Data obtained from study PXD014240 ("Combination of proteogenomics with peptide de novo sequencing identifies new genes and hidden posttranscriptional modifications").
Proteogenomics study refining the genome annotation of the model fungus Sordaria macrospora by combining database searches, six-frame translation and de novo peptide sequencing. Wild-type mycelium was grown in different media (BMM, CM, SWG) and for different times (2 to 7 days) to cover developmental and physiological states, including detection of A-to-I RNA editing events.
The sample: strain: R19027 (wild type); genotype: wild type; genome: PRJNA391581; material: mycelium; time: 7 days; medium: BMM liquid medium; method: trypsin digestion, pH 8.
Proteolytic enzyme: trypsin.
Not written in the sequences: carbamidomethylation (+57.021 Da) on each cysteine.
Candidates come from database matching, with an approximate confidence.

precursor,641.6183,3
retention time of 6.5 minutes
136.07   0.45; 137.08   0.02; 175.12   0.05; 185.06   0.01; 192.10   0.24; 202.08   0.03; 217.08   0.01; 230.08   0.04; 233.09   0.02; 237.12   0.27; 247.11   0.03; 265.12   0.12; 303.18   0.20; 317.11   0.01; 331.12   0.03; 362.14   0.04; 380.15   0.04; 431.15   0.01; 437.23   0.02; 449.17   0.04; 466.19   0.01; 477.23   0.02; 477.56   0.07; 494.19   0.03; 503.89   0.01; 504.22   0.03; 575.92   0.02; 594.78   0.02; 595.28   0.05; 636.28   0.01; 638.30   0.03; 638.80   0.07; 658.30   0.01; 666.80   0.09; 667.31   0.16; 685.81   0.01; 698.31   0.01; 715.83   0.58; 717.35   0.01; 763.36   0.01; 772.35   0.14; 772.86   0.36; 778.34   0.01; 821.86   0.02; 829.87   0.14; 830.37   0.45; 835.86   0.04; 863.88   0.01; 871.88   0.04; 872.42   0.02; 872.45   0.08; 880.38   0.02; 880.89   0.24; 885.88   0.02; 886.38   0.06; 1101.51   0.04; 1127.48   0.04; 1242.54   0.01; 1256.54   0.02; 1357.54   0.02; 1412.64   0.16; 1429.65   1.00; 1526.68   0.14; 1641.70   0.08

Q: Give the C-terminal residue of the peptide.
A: Arginine (R).

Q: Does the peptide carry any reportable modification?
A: No modification to report.

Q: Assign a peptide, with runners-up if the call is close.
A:
1. YTDNPGSSGGDRHFEQR | 99%

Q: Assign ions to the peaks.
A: 175.12: y1; 217.08: internal-TD; 237.12: a2; 247.11: b2-H2O; 265.12: b2; 303.18: y2; 317.11: internal-SGGD; 331.12: internal-TDN; 362.14: b3-H2O; 380.15: b3; 466.19: a4; 494.19: b4; 594.78: y10++; 638.30: y11++; 658.30: y12-NH3++; 666.80: y12++; 772.35: y14++; 829.87: y15++; 871.88: y16-NH3++; 872.45: y6; 880.38: y16++; 1101.51: y9; 1412.64: y13-NH3; 1429.65: y13; 1526.68: y14-NH3; 1641.70: y15-NH3

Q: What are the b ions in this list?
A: b2, b3 and b4.

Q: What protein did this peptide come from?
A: t-SNARE coiled-coil homology domain-containing protein (SMACR_06984, A0A8S8ZI05), residues 112 to 128.

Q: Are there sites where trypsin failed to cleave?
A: n = 1; after R12.